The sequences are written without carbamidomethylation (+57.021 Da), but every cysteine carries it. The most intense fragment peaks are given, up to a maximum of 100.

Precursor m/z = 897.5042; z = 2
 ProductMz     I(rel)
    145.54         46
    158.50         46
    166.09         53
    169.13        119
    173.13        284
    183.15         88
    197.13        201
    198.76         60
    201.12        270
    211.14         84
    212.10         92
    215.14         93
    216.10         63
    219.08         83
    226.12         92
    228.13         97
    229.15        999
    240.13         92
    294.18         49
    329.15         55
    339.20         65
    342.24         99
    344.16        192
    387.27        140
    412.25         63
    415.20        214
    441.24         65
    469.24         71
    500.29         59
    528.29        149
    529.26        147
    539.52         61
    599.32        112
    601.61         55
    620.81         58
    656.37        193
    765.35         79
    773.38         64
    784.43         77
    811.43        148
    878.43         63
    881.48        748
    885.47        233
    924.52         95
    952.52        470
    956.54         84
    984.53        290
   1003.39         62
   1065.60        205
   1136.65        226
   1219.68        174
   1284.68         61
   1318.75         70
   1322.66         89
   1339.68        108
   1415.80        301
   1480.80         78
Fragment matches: a2+ 173.13, b2+ 201.12, y2-H2O+ 211.14, y2+ 229.15, VDN internal 329.15, y3+ 342.24, PNSGI internal 469.24, b5+ 529.26, b8+ 885.47, a9+ 956.54, b9+ 984.53, b13-NH3+ 1322.66, b13+ 1339.68
Call: TVDNVIKDVPNSGIIPL, fairly high, 90%
Molecular formula: C80H136N20O26
Monoisotopic mass: 1792.9935 Da
Share of listed intensity explained: 33%
Cleavages seen: 7 of 16
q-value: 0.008
From protein: Protein hsr-9 (hsr-9, Q7JKP6)
Neutral mass: 1792.994 Da
Order taken from the database: T1-V2, D3-V5, I6-D8, P10-G13, P16-L17

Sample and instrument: Derived from Caenorhabditis elegans. Experimental condition: strain: syp-4::ha(ie29); gfp::cosa-1(meIs8); genotype: HA-tagged SYP-4, GFP-tagged COSA-1; material: meiotic nuclei from germline; time: young adult (48 hours after L1); medium: peptone-enriched nematode growth medium with E. coli OP50; treatment: bait: anti-HA antibody (SYP-4::HA); extract: anti-HA immunoprecipitation, in-gel digestion. Protease for the digest: chymotrypsin.